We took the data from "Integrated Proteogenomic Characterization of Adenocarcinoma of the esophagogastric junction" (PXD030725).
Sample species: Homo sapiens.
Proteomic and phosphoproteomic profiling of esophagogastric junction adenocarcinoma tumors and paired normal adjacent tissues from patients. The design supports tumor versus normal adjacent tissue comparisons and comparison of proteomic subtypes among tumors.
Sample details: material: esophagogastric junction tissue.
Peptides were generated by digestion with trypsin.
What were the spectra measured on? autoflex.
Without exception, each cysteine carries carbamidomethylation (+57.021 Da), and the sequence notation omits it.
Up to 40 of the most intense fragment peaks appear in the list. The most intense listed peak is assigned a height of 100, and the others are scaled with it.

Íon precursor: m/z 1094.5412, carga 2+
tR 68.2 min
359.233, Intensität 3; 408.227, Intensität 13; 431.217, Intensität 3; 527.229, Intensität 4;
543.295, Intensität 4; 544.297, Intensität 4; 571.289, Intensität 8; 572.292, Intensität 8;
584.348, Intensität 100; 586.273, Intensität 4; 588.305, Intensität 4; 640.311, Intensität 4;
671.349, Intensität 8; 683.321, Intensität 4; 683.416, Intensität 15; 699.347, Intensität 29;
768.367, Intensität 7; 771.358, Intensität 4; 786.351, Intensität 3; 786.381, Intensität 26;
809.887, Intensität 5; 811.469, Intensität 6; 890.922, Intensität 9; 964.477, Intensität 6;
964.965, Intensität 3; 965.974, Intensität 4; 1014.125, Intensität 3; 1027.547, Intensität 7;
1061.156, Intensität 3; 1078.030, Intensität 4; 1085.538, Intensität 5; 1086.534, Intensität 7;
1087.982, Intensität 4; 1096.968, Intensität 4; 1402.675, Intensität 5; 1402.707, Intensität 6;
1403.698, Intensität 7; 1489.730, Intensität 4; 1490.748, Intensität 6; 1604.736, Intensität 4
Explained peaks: 359.233 [y3 +ALR], 584.348 [y5 +PQ], 683.416 [y6 +V], 811.469 [y7 +Q], 1027.547 [y9 +SE], 1402.707 [y12 +PYD], 1489.730 [y13 +S], 890.922 [y15^2+ +YQ], 408.227 [b3 +IFF], 571.289 [b4 +Y], 699.347 [b5 +Q], 786.381 [b6 +S], 1604.736 [b13], 768.367 [b6-18], 543.295 [a4], 671.349 [a5], 1085.538 [parent-18^2+]
Candidate: IFFYQSPYDSEQVPQALR
Estimated probability: 99%
Modified residues: none | Mass error: +1.9 ppm | Intensity explained: 71% | Bonds covered: 9 of 17 | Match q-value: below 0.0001 | From protein: Neutrophil cytosol factor 4 (NCF4, Q15080) | Precursor neutral mass: 2187.068 Da